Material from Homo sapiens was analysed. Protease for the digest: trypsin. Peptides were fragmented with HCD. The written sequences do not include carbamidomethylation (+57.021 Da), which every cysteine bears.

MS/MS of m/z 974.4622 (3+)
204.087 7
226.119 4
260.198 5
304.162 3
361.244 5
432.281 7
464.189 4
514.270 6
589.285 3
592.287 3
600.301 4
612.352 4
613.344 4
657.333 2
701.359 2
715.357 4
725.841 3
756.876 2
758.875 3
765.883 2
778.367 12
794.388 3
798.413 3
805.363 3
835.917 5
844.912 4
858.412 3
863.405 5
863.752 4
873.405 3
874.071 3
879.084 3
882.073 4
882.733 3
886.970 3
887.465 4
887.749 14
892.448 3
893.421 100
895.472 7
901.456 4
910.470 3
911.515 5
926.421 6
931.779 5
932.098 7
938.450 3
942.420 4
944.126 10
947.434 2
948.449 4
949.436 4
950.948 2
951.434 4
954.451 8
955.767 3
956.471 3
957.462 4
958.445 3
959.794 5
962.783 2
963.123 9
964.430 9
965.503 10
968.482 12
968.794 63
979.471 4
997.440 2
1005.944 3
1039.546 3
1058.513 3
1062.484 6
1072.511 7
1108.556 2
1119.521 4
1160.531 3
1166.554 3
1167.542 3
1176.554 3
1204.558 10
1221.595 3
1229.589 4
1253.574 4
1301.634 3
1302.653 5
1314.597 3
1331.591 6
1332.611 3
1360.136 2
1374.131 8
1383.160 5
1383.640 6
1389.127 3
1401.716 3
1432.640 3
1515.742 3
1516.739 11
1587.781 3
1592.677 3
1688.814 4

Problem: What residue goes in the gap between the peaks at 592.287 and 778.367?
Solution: Difference 186.080, in line with tryptophan (W) (residue mass 186.079).

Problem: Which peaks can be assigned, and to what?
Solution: 304.162 y2, 464.189 y3, 592.287 y4, 778.367 y5, 964.430 y7, 589.285 y9 2+, 805.363 y13 2+, 1005.944 y16 2+, 1062.484 y17 2+, 1204.558 y20 2+, 893.421 y22 3+, 514.270 b4, 798.413 b7, 911.515 b8, 1039.546 b9, 600.301 b10 2+, 979.471 b17 2+, 1072.511 b19 2+, 1229.589 b21 2+, 1374.131 b23 2+, 1160.531 y9-NH3, 1331.591 y11-NH3, 1432.640 y12-NH3, 1592.677 y13-NH3, 997.440 y16-NH3 2+, 1167.542 y19-NH3 2+, 226.119 b2-H2O, 968.794 parent-NH3 3+

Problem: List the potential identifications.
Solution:
1. KDNRGNLLQCICTGNGRGEWKCER: 99%